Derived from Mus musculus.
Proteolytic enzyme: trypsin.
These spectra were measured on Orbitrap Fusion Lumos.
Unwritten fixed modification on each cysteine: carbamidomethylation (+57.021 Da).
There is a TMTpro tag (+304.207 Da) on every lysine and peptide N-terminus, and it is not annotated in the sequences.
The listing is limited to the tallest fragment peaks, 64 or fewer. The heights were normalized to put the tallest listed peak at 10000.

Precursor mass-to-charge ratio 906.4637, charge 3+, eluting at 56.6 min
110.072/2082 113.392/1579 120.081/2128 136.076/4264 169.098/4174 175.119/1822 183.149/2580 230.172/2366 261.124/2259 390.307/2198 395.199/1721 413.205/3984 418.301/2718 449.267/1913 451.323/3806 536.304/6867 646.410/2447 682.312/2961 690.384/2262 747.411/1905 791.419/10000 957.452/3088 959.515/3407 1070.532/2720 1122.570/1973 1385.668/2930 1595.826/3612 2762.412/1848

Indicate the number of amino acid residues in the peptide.
It contains 22 residues.

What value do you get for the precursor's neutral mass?
That works out to 2716.369 Da: (m/z − 1.00728) × 3.

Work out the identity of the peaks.
y1 = 175.119, y5 = 682.312, y7 = 957.452, y8 = 1070.532, y11 = 1385.668, y13 = 1595.826, b2 = 449.267, b3 = 536.304, b5 = 690.384, b6 = 791.419, b8 = 959.515, b9 = 1122.570, int PA = 169.098, int YP = 261.124, int PLSD = 413.205, immonium F = 120.081, immonium Y = 136.076

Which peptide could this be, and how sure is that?
SGSPGTPAYPLSDLLFQSYQER, 0.99

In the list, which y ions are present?
y1, y5, y7, y8, y11 and y13.

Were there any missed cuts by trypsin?
The peptide contains none.